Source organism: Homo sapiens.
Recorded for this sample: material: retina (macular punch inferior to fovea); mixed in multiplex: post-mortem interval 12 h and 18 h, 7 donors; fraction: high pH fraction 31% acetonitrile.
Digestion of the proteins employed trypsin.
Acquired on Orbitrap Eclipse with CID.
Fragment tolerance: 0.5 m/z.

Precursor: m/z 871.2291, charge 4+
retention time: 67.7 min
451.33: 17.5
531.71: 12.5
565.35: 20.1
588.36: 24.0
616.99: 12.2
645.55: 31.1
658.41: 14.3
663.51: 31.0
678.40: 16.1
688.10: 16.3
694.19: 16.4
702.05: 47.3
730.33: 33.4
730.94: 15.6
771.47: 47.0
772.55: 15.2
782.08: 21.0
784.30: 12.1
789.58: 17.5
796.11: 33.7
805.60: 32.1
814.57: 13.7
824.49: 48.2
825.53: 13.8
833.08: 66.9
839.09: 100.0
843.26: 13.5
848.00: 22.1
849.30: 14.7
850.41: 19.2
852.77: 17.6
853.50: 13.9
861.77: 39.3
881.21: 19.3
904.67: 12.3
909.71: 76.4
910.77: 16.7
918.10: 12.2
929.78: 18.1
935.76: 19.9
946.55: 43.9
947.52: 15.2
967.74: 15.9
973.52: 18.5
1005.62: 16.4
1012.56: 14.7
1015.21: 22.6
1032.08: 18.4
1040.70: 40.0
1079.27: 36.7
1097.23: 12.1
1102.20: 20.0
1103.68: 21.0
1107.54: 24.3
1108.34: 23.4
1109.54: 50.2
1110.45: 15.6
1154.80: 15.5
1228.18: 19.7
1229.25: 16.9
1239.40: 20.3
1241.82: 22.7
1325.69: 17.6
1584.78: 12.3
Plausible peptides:
- [TMTpro]-PQQLPHGLGGIGMGLGPGGQPIDANHLNK[TMTpro]	0.99
Mods: a TMTpro tag on the N-terminus and a TMTpro tag on K29 | Chemical formula: C141[13C]14H251N41[15N]4O43S | Calculated monoisotopic mass: 3480.8909 Da | Mass error: -1.0 ppm | Share of listed intensity explained: 59% | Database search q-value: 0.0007 | Source protein: Heterogeneous nuclear ribonucleoprotein M (HNRNPM, P52272) | Protein's organism: Homo sapiens | Measured neutral mass: 3480.887 Da
Matched peaks: 451.33 (y1), 531.71 (b7 2+), 565.35 (y2), 588.36 (b8 2+), 616.99 (b9 2+), 645.55 (b10 2+), 658.41 (b3), 663.51 (y9 2+), 678.40 (y3), 694.19 (y18 3+), 702.05 (b11 2+), 730.33 (b12 2+), 771.47 (b4), 772.55 (b4 M+1), 796.11 (b13 2+), 824.49 (b14 2+), 833.08 (y13 2+), 850.41 (b5-H2O), 861.77 (y14 2+), 881.21 (b15 2+), 904.67 (y25 3+), 909.71 (b16 2+), 918.10 (y15 2+), 935.76 (b26 3+), 946.55 (y16 2+), 973.52 (b27 3+), 1005.62 (b6), 1015.21 (b19 2+), 1040.70 (y18 2+), 1079.27 (b20 2+), 1097.23 (y19 2+), 1239.40 (y23 2+), 1241.82 (b23 2+), 1325.69 (y9)